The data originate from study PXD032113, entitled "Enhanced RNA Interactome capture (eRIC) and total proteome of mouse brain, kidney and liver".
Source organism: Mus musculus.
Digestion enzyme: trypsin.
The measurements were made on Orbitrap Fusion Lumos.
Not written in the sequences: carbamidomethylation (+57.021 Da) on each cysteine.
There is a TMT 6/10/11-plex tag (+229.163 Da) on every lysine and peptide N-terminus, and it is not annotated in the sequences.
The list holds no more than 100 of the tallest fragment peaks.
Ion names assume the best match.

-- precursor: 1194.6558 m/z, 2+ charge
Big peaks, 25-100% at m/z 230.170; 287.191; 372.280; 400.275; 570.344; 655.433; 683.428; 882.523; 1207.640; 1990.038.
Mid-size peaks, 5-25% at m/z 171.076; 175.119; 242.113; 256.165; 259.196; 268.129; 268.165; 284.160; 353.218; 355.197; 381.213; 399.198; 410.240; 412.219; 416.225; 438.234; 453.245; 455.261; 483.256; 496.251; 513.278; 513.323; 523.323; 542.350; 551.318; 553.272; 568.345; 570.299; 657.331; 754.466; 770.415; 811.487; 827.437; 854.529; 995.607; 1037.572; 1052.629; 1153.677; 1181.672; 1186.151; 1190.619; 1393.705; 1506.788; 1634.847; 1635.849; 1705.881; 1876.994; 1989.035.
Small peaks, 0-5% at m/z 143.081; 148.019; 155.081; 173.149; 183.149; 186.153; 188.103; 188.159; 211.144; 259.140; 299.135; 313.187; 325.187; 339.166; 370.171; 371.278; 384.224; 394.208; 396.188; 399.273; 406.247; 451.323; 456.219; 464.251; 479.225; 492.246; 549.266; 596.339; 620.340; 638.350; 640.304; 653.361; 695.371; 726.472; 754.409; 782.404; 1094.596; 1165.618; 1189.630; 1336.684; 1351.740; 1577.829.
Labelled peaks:
175.12 y1
416.23 y4
513.28 y5
570.30 y6
657.33 y7
770.42 y8
827.44 y9
1037.57 y11
1094.60 y12
1207.64 y13
1336.68 y14
1393.71 y15
1506.79 y16
1577.83 y17
1634.85 y18
1705.88 y19
1989.04 y22
287.19 b1
400.28 b2
513.32 b3
570.34 b4
683.43 b5
754.47 b6
811.49 b7
882.52 b8
995.61 b9
1052.63 b10
1181.67 b11
1351.74 b13
399.20 y4-NH3
496.25 y5-NH3
553.27 y6-NH3
640.30 y7-NH3
1189.63 y13-H2O
1190.62 y13-NH3
259.20 a1
372.28 a2
542.35 a4
655.43 a5
726.47 a6
854.53 a8
1153.68 a11
1186.15 p-NH3^2+
143.08 P[Oxidation]G-CO internal
155.08 GP internal
171.08 P[Oxidation]G internal
183.15 PL-CO internal
211.14 PL internal
242.11 SGP internal
268.13 P[Oxidation]GP internal
268.17 GPL internal
284.16 LP[Oxidation]G internal
313.19 IAGA internal
325.19 GPLG internal
339.17 PP[Oxidation]GA internal
355.20 P[Oxidation]GIA internal
381.21 P[Oxidation]GPL internal
412.22 P[Oxidation]GIAG internal
438.23 P[Oxidation]GPLG internal
483.26 P[Oxidation]GIAGA internal
551.32 P[Oxidation]GPLGI internal
230.17 cleaved tag
Sequence: GLP[Oxidation]GIAGALGEP[Oxidation]GPLGISGPP[Oxidation]GAR
ID confidence: 75%
Alternatives: something else (prob. 25%)